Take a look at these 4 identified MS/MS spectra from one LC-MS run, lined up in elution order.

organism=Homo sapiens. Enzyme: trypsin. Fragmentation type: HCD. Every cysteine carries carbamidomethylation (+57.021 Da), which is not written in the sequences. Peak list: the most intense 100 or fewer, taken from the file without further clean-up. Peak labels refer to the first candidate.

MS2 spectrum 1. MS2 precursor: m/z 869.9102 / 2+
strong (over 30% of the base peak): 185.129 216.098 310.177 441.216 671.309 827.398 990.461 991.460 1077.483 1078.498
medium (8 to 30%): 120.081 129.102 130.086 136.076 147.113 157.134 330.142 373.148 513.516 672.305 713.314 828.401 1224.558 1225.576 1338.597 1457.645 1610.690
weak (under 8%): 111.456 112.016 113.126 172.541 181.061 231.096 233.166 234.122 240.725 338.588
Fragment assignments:
  147.113 y(1)
  310.177 y(2)
  441.216 y(3)
  671.309 y(5)
  827.398 y(7)
  990.461 y(8)
  1077.483 y(9)
  1224.558 y(10)
  1338.597 y(11)
  185.129 b(2)
  129.102 y(1)-H2O
  130.086 y(1)-NH3
  157.134 a(2)
  216.098 SQ internal
  231.096 TE internal
  330.142 SQN internal
  120.081 immonium F
  136.076 immonium Y
  828.401 y(7) 13C
  991.460 y(8) 13C
Best candidate: LASQNFSYGVTEMYK with an M+1 precursor
Conf.: 90%

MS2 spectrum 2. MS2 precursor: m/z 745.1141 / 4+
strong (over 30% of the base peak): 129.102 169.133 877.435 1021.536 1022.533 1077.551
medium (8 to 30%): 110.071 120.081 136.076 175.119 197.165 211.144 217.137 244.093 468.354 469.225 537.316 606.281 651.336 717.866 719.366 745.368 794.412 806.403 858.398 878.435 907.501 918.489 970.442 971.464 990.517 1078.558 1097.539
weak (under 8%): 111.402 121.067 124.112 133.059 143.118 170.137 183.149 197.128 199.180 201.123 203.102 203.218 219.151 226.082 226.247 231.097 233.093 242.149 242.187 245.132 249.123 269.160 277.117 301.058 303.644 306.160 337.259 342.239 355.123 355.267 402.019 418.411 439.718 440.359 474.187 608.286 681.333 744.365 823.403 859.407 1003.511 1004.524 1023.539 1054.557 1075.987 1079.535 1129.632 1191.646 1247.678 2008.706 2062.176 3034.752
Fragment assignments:
  175.119 y(1)
  306.160 y(2)
  469.225 y(3)
  606.281 y(4)
  303.644 y(4)^2
  719.366 y(5)
  806.403 y(6)
  877.435 y(7)
  990.517 y(8)
  1077.551 y(9)
  245.132 b(2)
  858.398 b(7)
  651.336 y(11)-NH3^2
  823.403 y(14)-H2O^2
  217.137 a(2)
  110.071 immonium H
  120.081 immonium F
  136.076 immonium Y
  859.407 b(7) 13C
  878.435 y(7) 13C
  1078.558 y(9) 13C
Best candidate: LMSFHQNLQDVTEDQLSLASIHYMR with an M+1 precursor
Conf.: 85%

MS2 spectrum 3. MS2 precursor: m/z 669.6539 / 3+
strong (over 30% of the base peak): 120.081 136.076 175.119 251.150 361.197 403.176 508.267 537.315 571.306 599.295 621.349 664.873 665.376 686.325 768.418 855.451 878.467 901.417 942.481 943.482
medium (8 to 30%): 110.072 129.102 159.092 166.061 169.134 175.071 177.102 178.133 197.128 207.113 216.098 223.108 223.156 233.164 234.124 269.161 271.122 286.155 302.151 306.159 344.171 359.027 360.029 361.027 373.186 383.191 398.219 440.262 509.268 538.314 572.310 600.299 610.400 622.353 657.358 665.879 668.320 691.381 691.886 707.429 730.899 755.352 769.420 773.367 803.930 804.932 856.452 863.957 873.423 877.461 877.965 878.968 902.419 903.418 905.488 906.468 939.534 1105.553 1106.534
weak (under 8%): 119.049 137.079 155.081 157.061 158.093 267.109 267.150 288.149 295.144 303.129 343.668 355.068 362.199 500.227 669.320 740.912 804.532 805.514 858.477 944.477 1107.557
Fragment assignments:
  175.119 y(1)
  361.197 y(2)
  508.267 y(3)
  621.349 y(4)
  768.418 y(5)
  855.451 y(6)
  942.481 y(7)
  1105.553 y(8)
  288.149 b(2)
  403.176 b(3)
  500.227 b(4)
  599.295 b(5)
  686.325 b(6)
  343.668 b(6)^2
  773.367 b(7)
  901.417 b(8)
  158.093 y(1)-NH3
  344.171 y(2)-NH3
  271.122 b(2)-NH3
  755.352 b(7)-H2O
  873.423 a(8)
  669.320 parent^3
  157.061 SS-H2O internal
  169.134 PV-CO internal
  175.071 SS internal
  197.128 PV internal
  216.098 SQ internal
  303.129 SSQ internal
  120.081 immonium F
  136.076 immonium Y
  159.092 immonium W
  137.079 immonium Y 13C
  362.199 y(2) 13C
  509.268 y(3) 13C
  600.299 b(5) 13C
  622.353 y(4) 13C
  769.420 y(5) 13C
  856.452 y(6) 13C
  902.419 b(8) 13C
  903.418 b(8) 13C2
  943.482 y(7) 13C
  944.477 y(7) 13C2
Best candidate: MRDPVSSQYSSFLFWR with an M+1 precursor
Conf.: 90%

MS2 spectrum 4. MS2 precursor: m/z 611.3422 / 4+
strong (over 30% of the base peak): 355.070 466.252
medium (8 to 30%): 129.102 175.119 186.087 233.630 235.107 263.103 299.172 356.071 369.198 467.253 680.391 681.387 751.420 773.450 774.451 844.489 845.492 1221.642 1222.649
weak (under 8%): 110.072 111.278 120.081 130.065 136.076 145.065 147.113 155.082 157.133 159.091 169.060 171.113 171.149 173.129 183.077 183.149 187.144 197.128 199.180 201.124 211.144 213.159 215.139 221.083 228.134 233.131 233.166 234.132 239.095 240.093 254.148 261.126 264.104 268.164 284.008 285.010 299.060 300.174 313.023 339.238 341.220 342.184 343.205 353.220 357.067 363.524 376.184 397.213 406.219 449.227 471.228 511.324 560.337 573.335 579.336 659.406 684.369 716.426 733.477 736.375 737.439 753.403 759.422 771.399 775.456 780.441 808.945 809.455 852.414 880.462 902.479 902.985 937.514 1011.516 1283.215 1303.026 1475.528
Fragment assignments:
  175.119 y(1)
  369.198 y(3)
  466.252 y(4)
  233.630 y(4)^2
  579.336 y(5)
  680.391 y(6)
  751.420 y(7)
  880.462 y(8)
  1221.642 y(11)
  780.441 y(14)^2
  808.945 y(15)^2
  171.113 b(2)
  299.172 b(3)
  511.324 b(5)
  449.227 y(4)-NH3
  155.082 GP internal
  183.149 PL-CO internal
  186.087 GQ internal
  187.144 TL-CO internal
  197.128 TL-H2O internal
  211.144 PL internal
  213.159 LV internal
  215.139 TL internal
  228.134 VQ internal
  268.164 GPL internal
  339.238 PLK internal
  341.220 QLV internal
  342.184 PLM internal
  471.228 PLME internal
  110.072 immonium H
  159.091 immonium W
  234.132 y(4)^2 13C
  300.174 b(3) 13C
  467.253 y(4) 13C
  1222.649 y(11) 13C
Best candidate: IGQLVQWGPLKPLMEATLPGHR with an M+1 precursor
Conf.: 90%